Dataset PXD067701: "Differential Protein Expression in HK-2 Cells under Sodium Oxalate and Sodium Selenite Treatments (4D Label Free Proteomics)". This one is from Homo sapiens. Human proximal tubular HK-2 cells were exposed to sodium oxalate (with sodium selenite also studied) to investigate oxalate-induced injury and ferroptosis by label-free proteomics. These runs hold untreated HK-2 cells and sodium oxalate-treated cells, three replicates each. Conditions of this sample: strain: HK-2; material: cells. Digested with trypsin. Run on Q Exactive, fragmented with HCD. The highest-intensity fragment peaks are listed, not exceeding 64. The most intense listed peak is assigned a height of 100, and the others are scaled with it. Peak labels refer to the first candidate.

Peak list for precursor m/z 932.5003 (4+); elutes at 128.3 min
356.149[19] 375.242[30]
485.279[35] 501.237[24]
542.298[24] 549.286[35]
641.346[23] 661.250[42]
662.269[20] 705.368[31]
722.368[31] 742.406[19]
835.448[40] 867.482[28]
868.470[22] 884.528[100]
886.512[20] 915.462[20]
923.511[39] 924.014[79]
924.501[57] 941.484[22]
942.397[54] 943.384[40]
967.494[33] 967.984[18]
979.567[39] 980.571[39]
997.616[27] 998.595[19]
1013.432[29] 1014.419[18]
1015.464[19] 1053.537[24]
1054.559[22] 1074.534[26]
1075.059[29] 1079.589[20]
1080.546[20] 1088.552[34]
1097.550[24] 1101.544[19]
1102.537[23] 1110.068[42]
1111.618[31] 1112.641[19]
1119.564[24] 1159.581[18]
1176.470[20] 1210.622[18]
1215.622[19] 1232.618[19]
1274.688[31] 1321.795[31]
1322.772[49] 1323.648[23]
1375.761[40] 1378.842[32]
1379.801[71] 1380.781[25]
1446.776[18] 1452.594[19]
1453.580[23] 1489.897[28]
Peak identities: no assignments
Assignment: not identified
Precursor neutral mass: 3725.972 Da